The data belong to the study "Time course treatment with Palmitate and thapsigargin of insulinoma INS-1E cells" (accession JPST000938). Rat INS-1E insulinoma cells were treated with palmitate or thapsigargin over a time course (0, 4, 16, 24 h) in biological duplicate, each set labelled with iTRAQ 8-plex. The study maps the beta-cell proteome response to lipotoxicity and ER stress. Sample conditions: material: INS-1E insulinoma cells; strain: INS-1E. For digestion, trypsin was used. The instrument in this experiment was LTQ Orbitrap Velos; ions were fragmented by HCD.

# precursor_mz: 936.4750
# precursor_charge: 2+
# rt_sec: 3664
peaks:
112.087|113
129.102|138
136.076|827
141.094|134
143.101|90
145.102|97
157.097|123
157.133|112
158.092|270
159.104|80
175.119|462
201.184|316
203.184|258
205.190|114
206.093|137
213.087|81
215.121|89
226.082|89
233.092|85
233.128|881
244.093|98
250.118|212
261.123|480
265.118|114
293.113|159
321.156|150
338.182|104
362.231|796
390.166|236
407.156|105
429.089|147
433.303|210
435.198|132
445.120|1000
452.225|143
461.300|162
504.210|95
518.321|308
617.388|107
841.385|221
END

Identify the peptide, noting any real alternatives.
(itraq8)-GVGVALDDPYENYR, 99%

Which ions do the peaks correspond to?
| m/z | ion |
|---|---|
| 112.087 | Imm-R-NH3 |
| 129.102 | int VG-CO |
| 136.076 | Imm-Y |
| 157.097 | int VG |
| 158.092 | y1-NH3+ |
| 175.119 | y1+ |
| 213.087 | int DP |
| 226.082 | int EN-H2O |
| 233.128 | int PY-CO |
| 244.093 | int EN |
| 261.123 | int PY |
| 265.118 | int YE-CO |
| 293.113 | int YE |
| 321.156 | y2-NH3+ |
| 338.182 | y2+ |
| 362.231 | b1+ |
| 390.166 | int PYE |
| 407.156 | int YEN |
| 433.303 | a2+ |
| 435.198 | y3-NH3+ |
| 452.225 | y3+ |
| 461.300 | b2+ |
| 504.210 | int PYEN |
| 518.321 | b3+ |
| 617.388 | b4+ |
| 841.385 | y6+ |